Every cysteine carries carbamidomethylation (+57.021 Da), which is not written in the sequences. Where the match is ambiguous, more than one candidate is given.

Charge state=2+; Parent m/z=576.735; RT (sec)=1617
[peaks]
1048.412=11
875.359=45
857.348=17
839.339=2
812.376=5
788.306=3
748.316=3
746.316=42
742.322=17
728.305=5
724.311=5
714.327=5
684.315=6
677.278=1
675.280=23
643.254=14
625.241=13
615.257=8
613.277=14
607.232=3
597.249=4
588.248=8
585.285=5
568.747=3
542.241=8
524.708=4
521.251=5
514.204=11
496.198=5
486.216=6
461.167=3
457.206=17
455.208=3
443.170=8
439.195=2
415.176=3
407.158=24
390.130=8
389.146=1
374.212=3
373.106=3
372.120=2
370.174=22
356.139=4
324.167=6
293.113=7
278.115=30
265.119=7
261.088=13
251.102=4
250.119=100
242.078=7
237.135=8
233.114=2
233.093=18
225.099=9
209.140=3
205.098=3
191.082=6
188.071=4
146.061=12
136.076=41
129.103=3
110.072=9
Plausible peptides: {"NYEASMSHVD": 0.99}
Modified residues: none; Share of listed intensity explained: 67%; Observed mass: 1151.455 Da; Residues the ladder does not order: N1-Y2, V9-D10
Ions assigned:
y_2: 233.114
y_3: 370.174
y_4: 457.206
y_5: 588.248
y_6: 675.280
y_7: 746.316
y_8: 875.359
b_2: 278.115
b_3: 407.158
y_4-H2O: 439.195
y_7-H2O: 728.305
y_8-H2O: 857.348
b_2-NH3: 261.088
b_3-H2O: 389.146
b_3-NH3: 390.130
b_4-NH3: 461.167
a_2: 250.119
int HV-CO: 209.140
int SH: 225.099
int HV: 237.135
int YE-CO: 265.119
int YE: 293.113
int SHV: 324.167
int MSH: 356.139
int SMSH: 443.170
int MSHV: 455.208
Imm-H: 110.072
Imm-Y: 136.076

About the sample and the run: The sample was prepared from Homo sapiens. Frag. method: HCD.